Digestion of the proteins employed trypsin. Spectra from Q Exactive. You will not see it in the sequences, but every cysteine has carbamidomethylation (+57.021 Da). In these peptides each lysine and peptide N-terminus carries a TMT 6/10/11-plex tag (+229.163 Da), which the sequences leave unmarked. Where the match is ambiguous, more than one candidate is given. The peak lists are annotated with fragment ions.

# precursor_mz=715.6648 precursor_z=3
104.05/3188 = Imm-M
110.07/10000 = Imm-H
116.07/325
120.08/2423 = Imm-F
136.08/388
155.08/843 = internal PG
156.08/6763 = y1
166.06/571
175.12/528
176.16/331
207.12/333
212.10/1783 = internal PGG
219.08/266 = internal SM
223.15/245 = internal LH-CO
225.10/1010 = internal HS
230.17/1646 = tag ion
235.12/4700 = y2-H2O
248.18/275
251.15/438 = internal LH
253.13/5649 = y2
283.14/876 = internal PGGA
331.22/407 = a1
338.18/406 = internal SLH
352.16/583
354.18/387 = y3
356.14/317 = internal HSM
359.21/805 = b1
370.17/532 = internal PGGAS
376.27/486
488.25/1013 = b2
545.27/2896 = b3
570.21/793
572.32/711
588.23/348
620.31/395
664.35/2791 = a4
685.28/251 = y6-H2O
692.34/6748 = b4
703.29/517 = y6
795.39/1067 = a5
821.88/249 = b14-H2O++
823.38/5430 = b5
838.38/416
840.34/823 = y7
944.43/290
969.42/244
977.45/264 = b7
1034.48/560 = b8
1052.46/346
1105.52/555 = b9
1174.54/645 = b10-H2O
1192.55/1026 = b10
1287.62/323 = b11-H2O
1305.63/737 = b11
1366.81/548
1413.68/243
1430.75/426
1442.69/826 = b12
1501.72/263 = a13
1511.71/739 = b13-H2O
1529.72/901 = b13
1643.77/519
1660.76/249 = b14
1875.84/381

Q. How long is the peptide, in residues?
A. The peptide is 18 residues long.

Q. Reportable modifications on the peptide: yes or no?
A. Negative.

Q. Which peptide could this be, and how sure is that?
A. EEGFMPGGASLHSMMTPH
Probability: 99%

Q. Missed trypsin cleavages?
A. The peptide contains none.

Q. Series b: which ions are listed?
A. b1, b2, b3, b4, b5, b7, b8, b9, b10, b11, b12, b13 and b14.

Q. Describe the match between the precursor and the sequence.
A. Referenced to the computed m/z of 715.6637, the error is +1.6 ppm.